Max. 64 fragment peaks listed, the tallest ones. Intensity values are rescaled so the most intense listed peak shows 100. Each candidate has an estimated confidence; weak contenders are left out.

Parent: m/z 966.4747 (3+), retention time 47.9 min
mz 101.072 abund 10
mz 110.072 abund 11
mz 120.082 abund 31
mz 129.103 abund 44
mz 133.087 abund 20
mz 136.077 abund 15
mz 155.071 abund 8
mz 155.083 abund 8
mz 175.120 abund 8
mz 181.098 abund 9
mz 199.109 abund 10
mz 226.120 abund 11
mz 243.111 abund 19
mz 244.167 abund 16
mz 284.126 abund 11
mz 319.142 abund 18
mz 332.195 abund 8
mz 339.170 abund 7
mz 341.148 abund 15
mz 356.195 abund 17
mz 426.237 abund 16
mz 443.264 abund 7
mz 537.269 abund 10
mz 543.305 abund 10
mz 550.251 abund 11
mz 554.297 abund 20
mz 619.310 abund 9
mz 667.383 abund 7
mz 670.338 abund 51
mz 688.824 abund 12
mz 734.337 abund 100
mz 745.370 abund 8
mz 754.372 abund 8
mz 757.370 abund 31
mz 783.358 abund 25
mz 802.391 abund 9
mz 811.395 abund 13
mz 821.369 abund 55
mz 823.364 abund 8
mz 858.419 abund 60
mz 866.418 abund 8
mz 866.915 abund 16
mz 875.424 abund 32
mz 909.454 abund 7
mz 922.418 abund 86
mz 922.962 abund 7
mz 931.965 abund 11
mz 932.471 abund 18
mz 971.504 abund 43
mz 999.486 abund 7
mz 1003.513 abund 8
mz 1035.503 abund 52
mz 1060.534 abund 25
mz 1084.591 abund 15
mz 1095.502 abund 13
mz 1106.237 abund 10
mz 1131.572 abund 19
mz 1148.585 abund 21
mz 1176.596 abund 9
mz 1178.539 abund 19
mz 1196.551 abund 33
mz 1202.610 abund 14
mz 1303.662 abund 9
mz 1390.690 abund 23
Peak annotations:
175.120  y1
550.251  y4
319.142  y5++
734.337  y6
821.369  y7
922.418  y8
1035.503  y9
1148.585  y10
1390.690  y12
783.358  b7
1095.502  b11
1196.551  b12
754.372  b15++
811.395  b16++
875.424  b17++
931.965  b18++
670.338  y6-CH4SO
757.370  y7-CH4SO
858.419  y8-CH4SO
971.504  y9-CH4SO
1084.591  y10-CH4SO
1178.539  b12-H2O
688.824  b14-H2O++
745.370  b15-H2O++
802.391  b16-H2O++
866.418  b17-H2O++
866.915  b17-NH3++
922.962  b18-H2O++
181.098  internal-TP-H2O
199.109  internal-TP
243.111  internal-QN
356.195  internal-LNQ
426.237  internal-PTLN
554.297  internal-PTLNQ
667.383  internal-PTLNQL
101.072  imm Q
110.072  imm H
120.082  imm F
932.471  b18++ isotope
First choice: FAGQNQHPSGATPTLNQLLTSPSPMM(+15.99)R [about even, 50%] or FAGQNQHPSGATPTLNQLLTSPSPM(+15.99)MR [about even, 45%]
Localization is not certain.
Protein match: AT-rich interactive domain-containing protein 1B (ARID1B, Q8NFD5)
Position in protein: 488-514

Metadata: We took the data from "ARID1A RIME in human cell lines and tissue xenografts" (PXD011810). Origin (species): Homo sapiens. Recorded for this sample: treatment: BRG1 immunoprecipitation; extract: chromatin-bound proteins (RIME); method: Q Exactive HF, data-dependent MS2, label-free. Proteolytic enzyme: trypsin. The fragmentation method was HCD.